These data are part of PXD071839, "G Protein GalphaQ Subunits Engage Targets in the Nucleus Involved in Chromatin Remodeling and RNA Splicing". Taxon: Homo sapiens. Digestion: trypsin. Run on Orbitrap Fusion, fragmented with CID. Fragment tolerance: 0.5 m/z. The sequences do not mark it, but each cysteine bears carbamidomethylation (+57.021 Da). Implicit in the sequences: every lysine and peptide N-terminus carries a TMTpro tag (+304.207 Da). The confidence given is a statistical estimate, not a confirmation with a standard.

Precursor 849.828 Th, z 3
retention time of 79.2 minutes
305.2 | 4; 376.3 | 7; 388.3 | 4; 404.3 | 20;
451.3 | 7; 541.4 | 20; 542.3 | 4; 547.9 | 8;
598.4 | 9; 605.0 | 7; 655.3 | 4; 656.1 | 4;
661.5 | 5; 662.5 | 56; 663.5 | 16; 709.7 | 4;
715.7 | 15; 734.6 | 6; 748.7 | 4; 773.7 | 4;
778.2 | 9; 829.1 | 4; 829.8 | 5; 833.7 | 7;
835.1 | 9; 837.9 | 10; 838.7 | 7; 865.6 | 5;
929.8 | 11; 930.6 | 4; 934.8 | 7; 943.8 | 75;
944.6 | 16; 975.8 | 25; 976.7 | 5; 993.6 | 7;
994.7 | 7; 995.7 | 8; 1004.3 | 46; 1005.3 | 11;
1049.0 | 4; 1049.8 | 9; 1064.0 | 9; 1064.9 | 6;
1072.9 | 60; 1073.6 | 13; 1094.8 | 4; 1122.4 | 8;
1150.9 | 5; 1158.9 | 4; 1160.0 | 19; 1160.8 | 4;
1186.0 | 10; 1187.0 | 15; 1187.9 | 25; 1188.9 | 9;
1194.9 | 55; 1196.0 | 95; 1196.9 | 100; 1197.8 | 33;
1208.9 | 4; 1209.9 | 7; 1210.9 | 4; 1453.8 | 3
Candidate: VHGPGIQSGTTNKPNK (0.99)
Chemical formula: C93[13C]21H190N26[15N]6O32; Matched intensity: 42%; Backbone bonds with an ion: 9 of 15; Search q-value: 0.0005; Protein: Filamin-A (FLNA, P21333); Position in protein: 1360-1375; Protein's organism: Homo sapiens; Neutral mass: 2546.462 Da; Order not fixed by the main ion series: P4-I6, S8-T11, P14-N15
Fragment assignments:
305.2 | 4 <?>; 376.3 | 7 <a1>; 388.3 | 4 <?>; 404.3 | 20 <b1>;
451.3 | 7 <y1>; 541.4 | 20 <b2>; 542.3 | 4 <b2+i>; 547.9 | 8 <y4^2>;
598.4 | 9 <b3>; 605.0 | 7 <y5^2>; 655.3 | 4 <?>; 656.1 | 4 <?>;
661.5 | 5 <?>; 662.5 | 56 <y3>; 663.5 | 16 <y3+i>; 709.7 | 4 <?>;
715.7 | 15 <y15^3>; 734.6 | 6 <?>; 748.7 | 4 <?>; 773.7 | 4 <?>;
778.2 | 9 <y9^2>; 829.1 | 4 <?>; 829.8 | 5 <?>; 833.7 | 7 <?>;
835.1 | 9 <?>; 837.9 | 10 <?>; 838.7 | 7 <?>; 865.6 | 5 <b6>;
929.8 | 11 <?>; 930.6 | 4 <?>; 934.8 | 7 <?>; 943.8 | 75 <b13^2>;
944.6 | 16 <?>; 975.8 | 25 <y13^2>; 976.7 | 5 <?>; 993.6 | 7 <b7>;
994.7 | 7 <?>; 995.7 | 8 <?>; 1004.3 | 46 <y14^2>; 1005.3 | 11 <?>;
1049.0 | 4 <b15^2>; 1049.8 | 9 <?>; 1064.0 | 9 <y15-H2O^2 or y15-NH3^2>; 1064.9 | 6 <?>;
1072.9 | 60 <y15^2>; 1073.6 | 13 <?>; 1094.8 | 4 <y4>; 1122.4 | 8 <?>;
1150.9 | 5 <?>; 1158.9 | 4 <?>; 1160.0 | 19 <?>; 1160.8 | 4 <?>;
1186.0 | 10 <?>; 1187.0 | 15 <?>; 1187.9 | 25 <?>; 1188.9 | 9 <?>;
1194.9 | 55 <?>; 1196.0 | 95 <?>; 1196.9 | 100 <?>; 1197.8 | 33 <?>;
1208.9 | 4 <y5>; 1209.9 | 7 <?>; 1210.9 | 4 <?>; 1453.8 | 3 <b12>